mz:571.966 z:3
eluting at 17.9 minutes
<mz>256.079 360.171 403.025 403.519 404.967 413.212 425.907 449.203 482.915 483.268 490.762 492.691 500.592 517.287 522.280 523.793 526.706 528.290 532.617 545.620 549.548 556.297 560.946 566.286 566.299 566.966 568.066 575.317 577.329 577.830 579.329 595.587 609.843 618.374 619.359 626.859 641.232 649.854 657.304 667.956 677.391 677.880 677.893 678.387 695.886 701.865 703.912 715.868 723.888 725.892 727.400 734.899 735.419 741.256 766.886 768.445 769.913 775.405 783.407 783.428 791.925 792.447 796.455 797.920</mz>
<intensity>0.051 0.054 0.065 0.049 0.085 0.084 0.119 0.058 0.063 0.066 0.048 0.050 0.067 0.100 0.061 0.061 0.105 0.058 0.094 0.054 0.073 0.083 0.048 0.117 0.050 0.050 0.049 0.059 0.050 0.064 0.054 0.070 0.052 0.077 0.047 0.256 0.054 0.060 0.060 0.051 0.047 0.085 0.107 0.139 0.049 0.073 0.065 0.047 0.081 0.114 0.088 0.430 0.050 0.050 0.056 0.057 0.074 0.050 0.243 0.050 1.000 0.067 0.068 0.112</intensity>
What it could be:
#1 MNDTVTIRTRKFMT (50%)
#2 MNDTVTLRTRKFMT (50%)
Precursor neutral mass: 1712.876 Da
Annotation (first sequence):
y6	783.428
y9^2	577.329
y10^2	626.859
y11^2	677.391
y12^2	734.899
y13^2	791.925
b13^2	797.920
y12-18^2	725.892
y13-17^2	783.407
b11-18^2	649.854
b12-17^2	723.888
p-17^3	566.286
y9^2 13C	577.830

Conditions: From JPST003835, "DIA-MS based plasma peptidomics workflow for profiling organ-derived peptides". Source species: Mus musculus. Recorded for this sample: material: pancreas; extract: endogenous peptide extract. Prep note: protease digestion skipped. Analysis was carried out on timsTOF HT.